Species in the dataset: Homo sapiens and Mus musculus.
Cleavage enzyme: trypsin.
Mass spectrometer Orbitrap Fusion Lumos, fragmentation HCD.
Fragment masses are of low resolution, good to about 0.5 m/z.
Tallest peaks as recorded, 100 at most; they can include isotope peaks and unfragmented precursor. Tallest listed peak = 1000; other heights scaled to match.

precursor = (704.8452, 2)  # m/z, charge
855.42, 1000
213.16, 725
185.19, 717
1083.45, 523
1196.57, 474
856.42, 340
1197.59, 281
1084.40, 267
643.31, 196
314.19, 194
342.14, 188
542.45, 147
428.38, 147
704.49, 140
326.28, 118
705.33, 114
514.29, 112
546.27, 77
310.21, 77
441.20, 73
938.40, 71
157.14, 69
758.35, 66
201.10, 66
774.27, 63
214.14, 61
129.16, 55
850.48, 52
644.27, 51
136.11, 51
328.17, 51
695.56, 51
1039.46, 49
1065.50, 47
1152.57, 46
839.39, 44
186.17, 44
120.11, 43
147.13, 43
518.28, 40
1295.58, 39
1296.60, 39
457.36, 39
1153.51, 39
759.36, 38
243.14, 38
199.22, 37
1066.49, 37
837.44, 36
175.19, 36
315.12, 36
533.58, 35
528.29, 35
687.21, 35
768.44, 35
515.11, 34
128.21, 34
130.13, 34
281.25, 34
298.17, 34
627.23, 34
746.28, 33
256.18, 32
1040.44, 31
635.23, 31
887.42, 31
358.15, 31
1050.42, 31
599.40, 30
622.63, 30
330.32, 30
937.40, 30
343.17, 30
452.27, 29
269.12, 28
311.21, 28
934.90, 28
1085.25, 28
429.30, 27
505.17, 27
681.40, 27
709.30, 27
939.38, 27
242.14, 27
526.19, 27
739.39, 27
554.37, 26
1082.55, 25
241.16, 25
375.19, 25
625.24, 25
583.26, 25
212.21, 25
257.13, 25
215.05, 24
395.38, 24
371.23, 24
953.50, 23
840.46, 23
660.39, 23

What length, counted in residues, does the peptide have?
Residues: 11.

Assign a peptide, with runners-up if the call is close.
LVIC[Nethylmaleimide]PDEGFYK
Assignment confidence: near certain, 99%

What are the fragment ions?
immonium F (120.11) | y1-H2O (129.16) | immonium Y (136.11) | y1 (147.13) | a2 (185.19) | b2 (213.16) | y2 (310.21) | b3 (326.28) | y7^2 (428.38) | y3 (457.36) | y4 (514.29) | y4+i (515.11) | y8^2 (542.45) | b4 (554.37) | y5 (643.31) | y5+i (644.27) | y6 (758.35) | y6+i (759.36) | y7-H2O (837.44) | y7 (855.42) | y7+i (856.42) | y8-H2O (1065.50) | y8 (1083.45) | y8+i (1084.40) | y9 (1196.57) | y9+i (1197.59) | y10 (1295.58) | y10+i (1296.60)

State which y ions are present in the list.
y1, y2, y3, y4, y5, y6, y7, y8, y9 and y10.

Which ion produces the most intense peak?
m/z 855.42 is labelled y7, which refers to the last 7 residues (PDEGFYK), charge 1+.